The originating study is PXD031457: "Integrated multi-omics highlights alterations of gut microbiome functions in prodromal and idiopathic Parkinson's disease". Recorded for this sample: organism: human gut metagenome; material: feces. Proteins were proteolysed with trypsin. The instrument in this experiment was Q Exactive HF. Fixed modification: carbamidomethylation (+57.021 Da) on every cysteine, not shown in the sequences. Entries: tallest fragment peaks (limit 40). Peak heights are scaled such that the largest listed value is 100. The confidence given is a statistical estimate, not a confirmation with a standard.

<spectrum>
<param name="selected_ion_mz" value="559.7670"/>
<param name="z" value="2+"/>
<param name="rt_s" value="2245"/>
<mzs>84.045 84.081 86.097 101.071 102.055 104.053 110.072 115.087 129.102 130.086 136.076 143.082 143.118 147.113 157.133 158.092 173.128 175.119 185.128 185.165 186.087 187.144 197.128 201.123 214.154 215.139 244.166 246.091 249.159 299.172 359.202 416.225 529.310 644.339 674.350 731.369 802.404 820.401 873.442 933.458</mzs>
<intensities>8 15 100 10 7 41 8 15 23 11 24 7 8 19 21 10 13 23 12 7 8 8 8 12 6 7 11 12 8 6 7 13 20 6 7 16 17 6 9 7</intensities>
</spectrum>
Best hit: GGMAASDLGPSR
Match probability: 0.99
Mods: none; Molecular formula: C44H75N15O17S; Precursor error: +0.8 ppm; Matched intensity: 51%; Bond coverage: 8 of 11
Ion assignments: {"86.097": "L/I immonium", "104.053": "M immonium", "115.087": "int AA-CO", "143.082": "int AA", "158.092": "y(1)-NH3", "175.119": "y(1)", "246.091": "b(3)", "359.202": "y(3)", "416.225": "y(4)", "529.310": "y(5)", "644.339": "y(6)", "731.369": "y(7)", "802.404": "y(8)", "873.442": "y(9)"}